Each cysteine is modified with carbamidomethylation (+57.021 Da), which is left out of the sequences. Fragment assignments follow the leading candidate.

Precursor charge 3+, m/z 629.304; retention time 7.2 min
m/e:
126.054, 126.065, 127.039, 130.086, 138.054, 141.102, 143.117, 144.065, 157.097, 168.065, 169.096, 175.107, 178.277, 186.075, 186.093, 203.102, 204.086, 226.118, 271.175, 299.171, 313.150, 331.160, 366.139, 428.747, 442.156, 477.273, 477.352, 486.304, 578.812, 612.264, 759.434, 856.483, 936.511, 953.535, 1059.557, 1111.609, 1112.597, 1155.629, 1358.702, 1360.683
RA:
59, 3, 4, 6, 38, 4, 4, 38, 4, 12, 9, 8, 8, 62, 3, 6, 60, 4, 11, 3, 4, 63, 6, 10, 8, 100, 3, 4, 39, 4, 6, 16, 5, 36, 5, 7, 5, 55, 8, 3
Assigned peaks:
| m/z | ion |
|---|---|
| 486.304 | y4 |
| 759.434 | y7 +TTA |
| 856.483 | y8 +P |
| 428.747 | y8++ |
| 953.535 | y9 +P |
| 477.273 | y9++ |
| 203.102 | b2 +TT |
| 271.175 | y2-NH3 |
| 936.511 | y9-NH3 |
| 175.107 | a2 |
| 138.054 | ox HexNAc fragment |
| 144.065 | ox HexNAc fragment |
| 168.065 | ox HexNAc-2H2O |
| 186.075 | ox HexNAc-H2O |
| 204.086 | ox HexNAc |
| 366.139 | ox HexHexNAc |
| 1155.629 | Y0 |
| 1358.702 | Y1 |
Interpretation: TTPPTTATPIR and O-linked sugar of composition HexNAc2Hex2 (+730.264 Da), position not fixed by the fragments [good, 90%]
Observed mass: 1884.890 Da

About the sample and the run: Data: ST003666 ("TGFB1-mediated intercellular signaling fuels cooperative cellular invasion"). The sample was prepared from Homo sapiens. Sample conditions: material: conditioned medium; strain: leader subpopulation. Proteins were cut into peptides with trypsin. Fragment spectra were generated by HCD and measured on Thermo Orbitrap Fusion Lumos Tribrid.